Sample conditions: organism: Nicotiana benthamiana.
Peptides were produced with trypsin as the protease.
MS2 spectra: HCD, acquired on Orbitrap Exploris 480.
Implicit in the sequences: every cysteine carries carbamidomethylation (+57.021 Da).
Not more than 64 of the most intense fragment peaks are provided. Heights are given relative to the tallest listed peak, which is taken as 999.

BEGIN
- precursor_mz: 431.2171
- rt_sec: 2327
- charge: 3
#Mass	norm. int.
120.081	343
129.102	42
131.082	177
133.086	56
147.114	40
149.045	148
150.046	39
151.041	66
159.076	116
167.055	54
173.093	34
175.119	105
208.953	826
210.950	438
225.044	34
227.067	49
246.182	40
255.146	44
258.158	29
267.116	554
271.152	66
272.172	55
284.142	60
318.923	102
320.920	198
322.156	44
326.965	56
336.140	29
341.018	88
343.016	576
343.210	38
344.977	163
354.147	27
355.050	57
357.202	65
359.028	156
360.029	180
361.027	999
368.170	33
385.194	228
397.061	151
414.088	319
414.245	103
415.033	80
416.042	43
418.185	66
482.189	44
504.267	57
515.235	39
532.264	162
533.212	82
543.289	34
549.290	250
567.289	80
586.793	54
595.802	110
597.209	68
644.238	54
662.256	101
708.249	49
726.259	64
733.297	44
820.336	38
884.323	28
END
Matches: {"TGFREGTEAAPR": "90%"}
Mods: none | Matched intensity: 15% | Backbone bonds with an ion: 7 of 11 | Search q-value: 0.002 | Neutral mass: 1290.629 Da | Order taken from the database: F3-T7
What each peak is: y1 (175.119), y2 (272.172), y3 (343.210), y4 (414.245), y5 (543.289), y10²⁺ (567.289), y11²⁺ (595.802), b2 (159.076), y2-NH3 (255.146), y11-H2O²⁺ (586.793), a2 (131.082), immonium F (120.081)